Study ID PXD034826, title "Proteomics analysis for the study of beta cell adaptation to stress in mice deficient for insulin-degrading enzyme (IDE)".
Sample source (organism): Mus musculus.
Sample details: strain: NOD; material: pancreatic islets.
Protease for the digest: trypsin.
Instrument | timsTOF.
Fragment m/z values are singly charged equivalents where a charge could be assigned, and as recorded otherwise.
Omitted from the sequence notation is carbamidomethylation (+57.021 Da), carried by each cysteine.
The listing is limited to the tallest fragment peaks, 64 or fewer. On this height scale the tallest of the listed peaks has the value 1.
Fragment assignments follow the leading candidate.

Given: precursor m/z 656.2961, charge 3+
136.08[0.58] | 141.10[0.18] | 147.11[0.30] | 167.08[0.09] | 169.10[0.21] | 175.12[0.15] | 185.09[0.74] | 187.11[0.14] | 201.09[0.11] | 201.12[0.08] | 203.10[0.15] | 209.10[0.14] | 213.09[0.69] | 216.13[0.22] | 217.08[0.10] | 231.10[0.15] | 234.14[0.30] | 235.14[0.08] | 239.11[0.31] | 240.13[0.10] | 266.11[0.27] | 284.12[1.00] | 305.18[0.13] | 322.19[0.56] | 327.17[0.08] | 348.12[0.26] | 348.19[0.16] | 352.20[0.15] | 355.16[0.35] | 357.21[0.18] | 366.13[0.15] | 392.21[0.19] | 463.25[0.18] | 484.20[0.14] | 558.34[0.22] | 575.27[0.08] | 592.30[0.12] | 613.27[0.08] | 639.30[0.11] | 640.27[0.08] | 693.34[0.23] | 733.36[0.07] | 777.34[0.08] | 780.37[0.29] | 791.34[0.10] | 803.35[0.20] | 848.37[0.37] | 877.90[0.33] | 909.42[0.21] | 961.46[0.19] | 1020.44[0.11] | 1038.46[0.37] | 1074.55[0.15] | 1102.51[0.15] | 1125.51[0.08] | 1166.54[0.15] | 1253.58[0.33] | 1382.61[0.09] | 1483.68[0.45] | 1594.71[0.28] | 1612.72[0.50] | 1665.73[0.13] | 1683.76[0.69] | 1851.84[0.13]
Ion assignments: 147.11 -> y1+, 234.14 -> y2+, 305.18 -> y3+, 392.21 -> y4+, 463.25 -> y5+, 592.30 -> y6+, 693.34 -> y7+, 780.37 -> y8+, 909.42 -> y9+, 1038.46 -> y10+, 1253.58 -> y12+, 1483.68 -> y14+, 1612.72 -> y15+, 1683.76 -> y16+, 877.90 -> y17++, 1851.84 -> y18+, 213.09 -> b2+, 284.12 -> b3+, 355.16 -> b4+, 484.20 -> b5+, 216.13 -> y2-H2O+, 575.27 -> y6-NH3+, 1594.71 -> y15-H2O+, 266.11 -> b3-H2O+, 185.09 -> a2+, 327.17 -> a4+, 141.10 -> int PA-CO, 169.10 -> int PA, 201.09 -> int AE, 203.10 -> int ET-CO, 217.08 -> int ES, 231.10 -> int ET, 240.13 -> int PAA
Candidate: DPAAETESKEESTEASASK
Reliability: 99%
Not ruled out: nothing close
Chemical formula: C78H127N21O38
Calculated mass: 1965.8651 Da
Mass error: +0.7 ppm
Intensity explained: 64%
Bond coverage: 16 of 18
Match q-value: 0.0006
Protein: Signal peptide peptidase (Hm13, Q9D8V0)
Organism: Mus musculus
Observed mass: 1965.866 Da
Order not fixed by the main ion series: T6-E7, S8-K9